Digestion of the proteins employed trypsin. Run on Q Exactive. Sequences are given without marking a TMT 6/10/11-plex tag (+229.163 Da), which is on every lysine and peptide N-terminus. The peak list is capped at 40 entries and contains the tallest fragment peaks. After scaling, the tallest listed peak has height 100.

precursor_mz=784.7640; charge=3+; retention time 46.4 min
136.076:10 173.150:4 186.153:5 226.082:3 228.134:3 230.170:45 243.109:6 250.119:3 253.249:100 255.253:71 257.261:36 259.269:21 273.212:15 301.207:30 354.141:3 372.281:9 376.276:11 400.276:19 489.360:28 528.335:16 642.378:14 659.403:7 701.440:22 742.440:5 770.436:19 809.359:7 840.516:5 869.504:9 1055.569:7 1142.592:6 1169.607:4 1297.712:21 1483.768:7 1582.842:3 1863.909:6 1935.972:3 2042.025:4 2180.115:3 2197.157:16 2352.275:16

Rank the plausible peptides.
AVQNQVADNYYRPDLK (0.99)

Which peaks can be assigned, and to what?
Y immonium = 136.076, int. VQ = 228.134, intact tag = 230.170, int. QN = 243.109, a1 = 273.212, b1 = 301.207, a2 = 372.281, y1 = 376.276, b2 = 400.276, y2 = 489.360, b3 = 528.335, b4 = 642.378, y4 = 701.440, a5 = 742.440, b5 = 770.436, y5-NH3 = 840.516, b6 = 869.504, b8 = 1055.569, b9 = 1169.607, y8 = 1297.712, y10 = 1483.768, y11 = 1582.842, b14 = 1863.909, y14-NH3 = 1935.972, precursor = 2352.275